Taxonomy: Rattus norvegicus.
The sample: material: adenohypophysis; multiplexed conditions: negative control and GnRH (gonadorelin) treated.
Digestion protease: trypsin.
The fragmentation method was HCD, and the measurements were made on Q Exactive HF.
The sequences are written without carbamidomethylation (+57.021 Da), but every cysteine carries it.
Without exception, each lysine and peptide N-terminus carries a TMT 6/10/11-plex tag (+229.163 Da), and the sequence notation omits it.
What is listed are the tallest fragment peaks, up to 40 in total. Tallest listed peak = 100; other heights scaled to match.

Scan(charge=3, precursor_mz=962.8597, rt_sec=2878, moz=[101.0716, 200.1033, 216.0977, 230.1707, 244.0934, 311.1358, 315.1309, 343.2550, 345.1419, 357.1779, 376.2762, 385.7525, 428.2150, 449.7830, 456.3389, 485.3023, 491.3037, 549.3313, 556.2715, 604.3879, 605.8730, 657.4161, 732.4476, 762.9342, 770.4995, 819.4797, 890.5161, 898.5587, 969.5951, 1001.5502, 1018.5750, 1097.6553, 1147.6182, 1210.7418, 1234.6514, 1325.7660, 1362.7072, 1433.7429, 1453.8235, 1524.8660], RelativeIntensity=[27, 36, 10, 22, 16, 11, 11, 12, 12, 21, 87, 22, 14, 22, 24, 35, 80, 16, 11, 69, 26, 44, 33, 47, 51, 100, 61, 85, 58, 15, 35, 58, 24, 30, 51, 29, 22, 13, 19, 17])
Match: LISNLQAQLDQAQSEQASQLDK (99%)
PTMs: only the fixed ones; Elemental formula: C117[13C]8H210N32[15N]2O43; Theoretical neutral mass: 2885.5500 Da; Backbone bonds with an ion: 20 of 21; Protein's organism: Rattus norvegicus; Observed mass: 2885.557 Da; Order not fixed by the main ion series: S3-N4
Assignments: 101.0716 imm Q | 200.1033 QA internal | 216.0977 QS internal | 230.1707 tag ion | 244.0934 DQ internal | 315.1309 DQA internal | 343.2550 b1 | 345.1419 QSE internal | 357.1779 QLD internal | 376.2762 y1 | 428.2150 AQLD internal | 456.3389 b2 | 491.3037 y2 | 604.3879 y3 | 657.4161 b4 | 732.4476 y4 | 770.4995 b5 | 819.4797 y5 | 890.5161 y6 | 898.5587 b6 | 969.5951 b7 | 1001.5502 y7-NH3 | 1018.5750 y7 | 1097.6553 b8 | 1147.6182 y8 | 1210.7418 b9 | 1234.6514 y9 | 1325.7660 b10 | 1362.7072 y10 | 1433.7429 y11 | 1453.8235 b11 | 1524.8660 b12